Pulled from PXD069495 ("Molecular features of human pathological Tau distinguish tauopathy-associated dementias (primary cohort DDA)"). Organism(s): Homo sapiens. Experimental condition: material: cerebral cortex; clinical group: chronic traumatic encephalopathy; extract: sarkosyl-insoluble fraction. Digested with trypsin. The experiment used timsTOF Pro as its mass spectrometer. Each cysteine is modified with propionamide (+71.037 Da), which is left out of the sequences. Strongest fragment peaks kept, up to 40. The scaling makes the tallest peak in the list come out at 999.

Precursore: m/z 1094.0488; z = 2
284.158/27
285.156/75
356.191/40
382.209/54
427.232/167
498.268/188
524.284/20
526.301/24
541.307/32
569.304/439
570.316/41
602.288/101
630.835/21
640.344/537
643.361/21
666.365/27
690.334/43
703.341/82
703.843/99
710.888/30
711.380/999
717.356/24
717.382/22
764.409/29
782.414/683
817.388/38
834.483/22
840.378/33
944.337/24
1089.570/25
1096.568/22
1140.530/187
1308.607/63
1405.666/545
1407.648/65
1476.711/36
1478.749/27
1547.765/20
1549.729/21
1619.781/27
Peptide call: AAAAAAAAAAAPPAPPEGASPGDSAR
P(correct): 90%
Mods: none
Chemical formula: C92H147N29O33
Precursor mass error: +5.2 ppm
Matched intensity: 88%
Bonds covered: 12 of 25
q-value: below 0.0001
Ion assignments: 602.288 is y6 | 817.388 is y9 | 1140.530 is y12 | 1308.607 is y14 | 1405.666 is y15 | 703.341 is y15 2+ | 1476.711 is y16 | 1547.765 is y17 | 285.156 is b4 | 356.191 is b5 | 427.232 is b6 | 498.268 is b7 | 569.304 is b8 | 640.344 is b9 | 711.380 is b10 | 782.414 is b11 | 764.409 is b11-H2O | 541.307 is a8 | 703.843 is y15 2+ 13C